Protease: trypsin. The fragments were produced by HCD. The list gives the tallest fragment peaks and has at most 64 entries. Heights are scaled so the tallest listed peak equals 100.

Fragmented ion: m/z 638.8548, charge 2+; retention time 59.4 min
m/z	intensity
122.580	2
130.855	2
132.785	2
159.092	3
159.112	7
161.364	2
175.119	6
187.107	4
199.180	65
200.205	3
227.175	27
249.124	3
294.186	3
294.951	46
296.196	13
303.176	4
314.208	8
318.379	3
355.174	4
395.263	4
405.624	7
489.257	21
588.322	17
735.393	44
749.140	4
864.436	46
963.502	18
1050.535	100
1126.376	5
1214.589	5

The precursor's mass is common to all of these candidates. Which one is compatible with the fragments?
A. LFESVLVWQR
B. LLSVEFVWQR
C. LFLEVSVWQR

B; LLSVEFVWQR. Matches among the b and y ions: 4 for A, 10 for B and 4 for C.

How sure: 0.99
Identified fragments: 175.119: y1, 303.176: y2, 489.257: y3, 588.322: y4, 735.393: y5, 864.436: y6, 963.502: y7, 1050.535: y8, 227.175: b2, 314.208: b3, 296.196: b3-H2O, 395.263: b4-H2O, 199.180: a2, 159.112: int SV-CO, 187.107: int SV, 159.092: immonium W